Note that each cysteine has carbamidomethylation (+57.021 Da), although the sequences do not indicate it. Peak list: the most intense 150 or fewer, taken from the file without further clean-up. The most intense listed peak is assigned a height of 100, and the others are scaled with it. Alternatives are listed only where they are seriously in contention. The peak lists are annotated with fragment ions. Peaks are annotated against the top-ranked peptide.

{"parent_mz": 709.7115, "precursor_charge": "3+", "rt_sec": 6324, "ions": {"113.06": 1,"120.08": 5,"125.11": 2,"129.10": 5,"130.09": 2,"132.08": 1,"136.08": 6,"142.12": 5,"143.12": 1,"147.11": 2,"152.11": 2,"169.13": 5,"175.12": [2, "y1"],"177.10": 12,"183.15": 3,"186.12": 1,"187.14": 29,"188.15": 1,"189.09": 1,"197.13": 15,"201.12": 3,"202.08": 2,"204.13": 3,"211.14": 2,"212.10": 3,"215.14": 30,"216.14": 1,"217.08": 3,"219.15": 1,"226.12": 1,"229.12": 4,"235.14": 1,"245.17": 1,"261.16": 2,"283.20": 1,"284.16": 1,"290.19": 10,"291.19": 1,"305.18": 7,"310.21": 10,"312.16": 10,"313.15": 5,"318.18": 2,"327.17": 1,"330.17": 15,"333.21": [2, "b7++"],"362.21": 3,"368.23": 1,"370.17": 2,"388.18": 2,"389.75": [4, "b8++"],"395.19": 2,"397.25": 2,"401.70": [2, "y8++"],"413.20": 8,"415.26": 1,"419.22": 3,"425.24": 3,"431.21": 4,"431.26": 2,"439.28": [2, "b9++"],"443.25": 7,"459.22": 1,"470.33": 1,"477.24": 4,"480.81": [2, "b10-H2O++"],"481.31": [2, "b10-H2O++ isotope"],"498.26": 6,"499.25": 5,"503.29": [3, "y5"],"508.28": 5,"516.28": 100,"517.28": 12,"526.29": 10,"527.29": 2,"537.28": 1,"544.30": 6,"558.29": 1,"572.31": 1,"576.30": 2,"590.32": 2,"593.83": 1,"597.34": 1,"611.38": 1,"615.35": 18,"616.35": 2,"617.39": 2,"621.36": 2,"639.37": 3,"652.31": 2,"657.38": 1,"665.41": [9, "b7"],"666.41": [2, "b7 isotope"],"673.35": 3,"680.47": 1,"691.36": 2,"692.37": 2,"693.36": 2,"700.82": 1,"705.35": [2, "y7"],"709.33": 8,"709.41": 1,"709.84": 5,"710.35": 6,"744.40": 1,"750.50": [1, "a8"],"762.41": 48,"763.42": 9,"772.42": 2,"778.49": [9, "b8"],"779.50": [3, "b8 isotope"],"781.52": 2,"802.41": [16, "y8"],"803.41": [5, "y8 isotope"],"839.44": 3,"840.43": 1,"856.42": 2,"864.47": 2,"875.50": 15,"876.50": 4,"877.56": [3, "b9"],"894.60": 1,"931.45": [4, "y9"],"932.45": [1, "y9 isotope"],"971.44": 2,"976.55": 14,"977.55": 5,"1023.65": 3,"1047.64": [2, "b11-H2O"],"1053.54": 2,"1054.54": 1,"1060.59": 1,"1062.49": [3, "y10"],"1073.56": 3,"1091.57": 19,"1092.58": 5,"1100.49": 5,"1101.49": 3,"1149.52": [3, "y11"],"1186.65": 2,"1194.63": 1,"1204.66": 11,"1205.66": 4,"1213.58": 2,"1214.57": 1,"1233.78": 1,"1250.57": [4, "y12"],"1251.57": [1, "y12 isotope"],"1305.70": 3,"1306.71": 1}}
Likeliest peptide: ARGLPVALVTSMEPSDLSGAR [fairly confident]
Mods: none; Calculated mass: 2126.1154 Da; Error: -1.3 ppm; Share of listed intensity explained: 11%; Backbone bonds with an ion: 10 of 20; Protein's organism: Bos taurus; Order not shown by the fragments: A1-A7, S15-D16, L17-A20
Further peaks fit a co-eluting peptide: LTLDTIFVPNTGK [z=2] - y1 147.11, y2 204.13, b2 215.14, y3 305.18, y4 419.22, b4 443.25, y5 516.28, b5 544.30, y6 615.35, b6 657.38, y7 762.41, y8 875.50, y9 976.55, y10 1091.57, y11 1204.66, y12 1305.70

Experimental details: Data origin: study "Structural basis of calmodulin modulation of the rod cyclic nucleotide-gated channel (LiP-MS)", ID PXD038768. The sample analysed here came from Bos taurus. Rod outer segments in LiP buffer, calmodulin titration, 5 min proteinase K or water, boiled, deoxycholate, TCEP/iodoacetamide, trypsin/Lys-C, C18 cleanup; Easy-nLC 1200 C18 120 min gradient, Orbitrap Exploris 480, 41-window DIA; pooled DDA for library. The sample: material: rod outer segment membranes. Protease for the digest: trypsin. Instrument and fragmentation method: Orbitrap Exploris 480, HCD.